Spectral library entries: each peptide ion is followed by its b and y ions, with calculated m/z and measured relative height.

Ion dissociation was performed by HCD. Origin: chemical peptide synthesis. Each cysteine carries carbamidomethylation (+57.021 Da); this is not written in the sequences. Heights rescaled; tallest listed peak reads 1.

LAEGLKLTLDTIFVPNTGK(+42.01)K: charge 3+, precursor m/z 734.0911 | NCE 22
147.113 / 0.01 "y1"; 185.128 / 0.01 "b2"; 343.695 / 0.24 "y6^2"; 393.229 / 0.06 "y7^2"; 466.764 / 0.07 "y8^2"; 484.277 / 0.03 "b5"; 523.306 / 0.03 "y9^2"; 527.811 / 0.02 "b10^2"; 578.335 / 0.25 "b11^2"; 589.330 / 0.01 "y5";
612.372 / 0.04 "b6"; 634.877 / 0.30 "b12^2"; 686.383 / 1.00 "y6"; 708.411 / 0.34 "b13^2"; 757.945 / 0.17 "b14^2"; 785.452 / 0.23 "y7"; 826.503 / 0.01 "b8"; 932.520 / 0.57 "y8"; 939.587 / 0.03 "b9"; 1008.572 / 0.02 "y18^2";
1027.580 / 0.01 "b19^2"; 1045.604 / 0.02 "y9"; 1054.614 / 0.04 "b10"; 1155.662 / 0.19 "b11"; 1268.746 / 0.14 "b12"; 1415.814 / 0.06 "b13"; 1514.883 / 0.05 "b14"

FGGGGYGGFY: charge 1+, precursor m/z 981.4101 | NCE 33
182.081 / 0.42 "y1"; 205.097 / 0.51 "b2"; 262.119 / 0.79 "b3"; 319.140 / 0.63 "b4"; 329.150 / 1.00 "y2"; 376.162 / 0.62 "b5"; 386.171 / 0.16 "y3"; 443.193 / 0.22 "y4"; 539.225 / 0.43 "b6"; 596.246 / 0.35 "b7";
606.256 / 0.27 "y5"; 653.268 / 0.29 "b8"; 663.277 / 0.14 "y6"; 777.320 / 0.07 "y8"; 800.336 / 0.18 "b9"

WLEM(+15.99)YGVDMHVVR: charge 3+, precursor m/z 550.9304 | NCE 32
175.119 / 0.49 "y1"; 255.661 / 0.34 "y4^2"; 274.187 / 0.37 "y2"; 300.171 / 0.27 "b2"; 321.181 / 0.43 "y5^2"; 373.256 / 0.55 "y3"; 378.695 / 0.18 "y6^2"; 428.229 / 0.14 "y7^2"; 429.213 / 0.10 "b3"; 456.740 / 0.40 "y8^2";
510.315 / 0.57 "y4"; 538.271 / 0.46 "y9^2"; 576.249 / 0.03 "b4"; 611.789 / 0.33 "y10^2"; 641.355 / 0.50 "y5"; 676.310 / 0.17 "y11^2"; 732.852 / 0.16 "y12^2"; 756.382 / 1.00 "y6"; 855.451 / 0.28 "y7"; 912.472 / 0.86 "y8";
1075.535 / 0.62 "y9"; 1222.571 / 0.02 "y10"

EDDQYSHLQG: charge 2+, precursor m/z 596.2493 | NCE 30
204.098 / 0.26 "y2"; 245.077 / 0.33 "b2"; 317.182 / 0.17 "y3"; 454.241 / 0.39 "y4"; 488.162 / 0.13 "b4"; 541.273 / 1.00 "y5"; 651.226 / 0.05 "b5"; 704.336 / 0.97 "y6"; 832.395 / 0.15 "y7"; 875.317 / 0.10 "b7";
947.422 / 0.42 "y8"; 988.401 / 0.16 "b8"; 1062.449 / 0.13 "y9"

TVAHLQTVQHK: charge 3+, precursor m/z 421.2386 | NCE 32
147.113 / 0.48 "y1"; 201.123 / 0.37 "b2"; 284.172 / 0.65 "y2"; 376.208 / 0.06 "b7^2"; 409.219 / 0.17 "b4"; 412.230 / 0.28 "y3"; 495.778 / 0.69 "y8^2"; 511.299 / 0.17 "y4"; 522.303 / 0.24 "b5"; 531.296 / 0.70 "y9^2";
580.830 / 0.24 "y10^2"; 612.346 / 0.31 "y5"; 650.362 / 0.19 "b6"; 740.405 / 0.35 "y6"; 751.410 / 0.07 "b7"; 853.489 / 1.00 "y7"

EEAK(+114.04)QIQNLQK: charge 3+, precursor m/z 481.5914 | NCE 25
147.113 / 0.25 "y1"; 259.092 / 0.16 "b2"; 275.171 / 0.15 "y2"; 315.682 / 0.07 "y5^2"; 372.224 / 0.13 "y6^2"; 388.255 / 0.15 "y3"; 502.298 / 0.61 "y4"; 557.322 / 0.10 "y8^2"; 592.841 / 0.22 "y9^2"; 630.357 / 1.00 "y5";
743.441 / 0.45 "y6"; 871.500 / 0.14 "y7"

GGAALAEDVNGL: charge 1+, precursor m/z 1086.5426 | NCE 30
186.087 / 0.29 "b3"; 257.124 / 1.00 "b4"; 303.166 / 0.30 "y3"; 370.208 / 0.79 "b5"; 441.246 / 0.65 "b6"; 570.288 / 0.15 "b7"; 685.315 / 0.50 "b8"; 784.384 / 0.27 "b9"; 955.448 / 0.16 "b11"

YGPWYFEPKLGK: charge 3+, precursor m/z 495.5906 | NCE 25
147.113 / 0.04 "y1"; 204.134 / 0.04 "y2"; 221.092 / 0.35 "b2"; 271.687 / 0.21 "y5^2"; 317.218 / 0.05 "y3"; 409.742 / 0.07 "y7^2"; 491.274 / 0.21 "y8^2"; 504.224 / 0.05 "b4"; 542.366 / 0.33 "y5"; 584.313 / 0.25 "y9^2";
632.840 / 1.00 "y10^2"; 661.351 / 0.96 "y11^2"; 667.287 / 0.05 "b5"; 671.409 / 0.11 "y6"; 814.356 / 0.04 "b6"; 818.477 / 0.23 "y7"; 981.540 / 0.23 "y8"; 1167.620 / 0.05 "y9"

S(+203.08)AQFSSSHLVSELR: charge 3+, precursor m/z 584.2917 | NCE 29
175.119 / 0.31 "y1"; 288.203 / 0.73 "y2"; 417.246 / 0.09 "y3"; 470.764 / 0.07 "y8^2"; 504.278 / 0.62 "y4"; 557.796 / 0.47 "y10^2"; 603.346 / 0.54 "y5"; 631.330 / 0.93 "y11^2"; 695.360 / 0.66 "y12^2"; 716.430 / 0.33 "y6";
730.878 / 0.30 "y13^2"; 853.489 / 0.54 "y7"; 940.521 / 0.52 "y8"; 1027.553 / 0.84 "y9"; 1114.585 / 1.00 "y10"; 1261.654 / 0.57 "y11"

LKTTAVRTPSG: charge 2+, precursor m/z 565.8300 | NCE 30
242.186 / 0.42 "b2"; 260.124 / 0.04 "y3"; 343.234 / 0.10 "b3"; 361.172 / 0.02 "y4"; 444.282 / 0.01 "b4"; 509.288 / 0.24 "y10^2"; 515.319 / 0.03 "b5"; 517.273 / 0.07 "y5"; 614.387 / 0.01 "b6"; 616.341 / 0.12 "y6";
687.378 / 0.14 "y7"; 788.426 / 0.31 "y8"; 889.474 / 1.00 "y9"; 1017.569 / 0.01 "y10"